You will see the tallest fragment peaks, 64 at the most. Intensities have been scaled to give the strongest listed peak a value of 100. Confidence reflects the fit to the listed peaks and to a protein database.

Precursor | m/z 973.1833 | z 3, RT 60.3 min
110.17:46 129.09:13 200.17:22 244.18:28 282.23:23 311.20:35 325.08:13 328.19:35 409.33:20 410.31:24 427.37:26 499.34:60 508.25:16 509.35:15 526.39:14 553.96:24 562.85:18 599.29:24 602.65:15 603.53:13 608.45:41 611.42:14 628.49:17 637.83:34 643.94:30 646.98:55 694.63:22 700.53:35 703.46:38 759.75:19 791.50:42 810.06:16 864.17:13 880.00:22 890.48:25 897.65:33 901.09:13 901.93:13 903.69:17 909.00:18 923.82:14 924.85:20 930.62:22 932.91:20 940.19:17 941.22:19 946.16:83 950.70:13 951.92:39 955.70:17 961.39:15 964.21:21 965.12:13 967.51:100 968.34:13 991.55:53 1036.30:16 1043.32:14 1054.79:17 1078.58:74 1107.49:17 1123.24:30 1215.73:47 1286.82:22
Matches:
  QAQVVM[Oxidation]HDQAPALIIAHSTVYEPVRK 0.99
Modified residues: oxidation on M6; Formula: C129H209N37O38S; Mass error: +0.0 ppm; Intensity explained: 65%; Backbone bonds with an ion: 20 of 25; Observed mass: 2916.528 Da
Ions assigned: imm H at 110.17, y1-H2O at 129.09, b2 at 200.17, b3-NH3 at 311.20, b3 at 328.19, b4-H2O at 409.33, b4-NH3 at 410.31, b4 at 427.37, y4 at 499.34, b5-H2O at 508.25, b5 at 526.39, b10^2+ at 562.85, y10^2+ at 608.45, y5-NH3 or b11^2+ at 611.42, y5 at 628.49, y11^2+ at 643.94, b12^2+ at 646.98, y12^2+ at 700.53, b13^2+ at 703.46, b14^2+ at 759.75, y6 at 791.50, y23^3+ at 864.17, y7 at 890.48, y16^2+ at 897.65, y25^3+ at 930.62, y17^2+ at 932.91, b18^2+ at 964.21, precursor-H2O^3+ at 967.51, y8 at 991.55, y19^2+ at 1054.79, y9 at 1078.58, b10-NH3 at 1107.49, y20^2+ at 1123.24, y10 at 1215.73, y11 or y23-H2O^2+ at 1286.82

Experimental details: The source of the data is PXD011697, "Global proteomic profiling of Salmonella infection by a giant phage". Sample conditions: organism: Salmonella enterica serovar Typhimurium; material: cells; medium: M9CA medium with glucose. Proteins were proteolysed with trypsin. The peptides were measured on Orbitrap Fusion Lumos. Fragment m/z values are accurate only to about 0.5.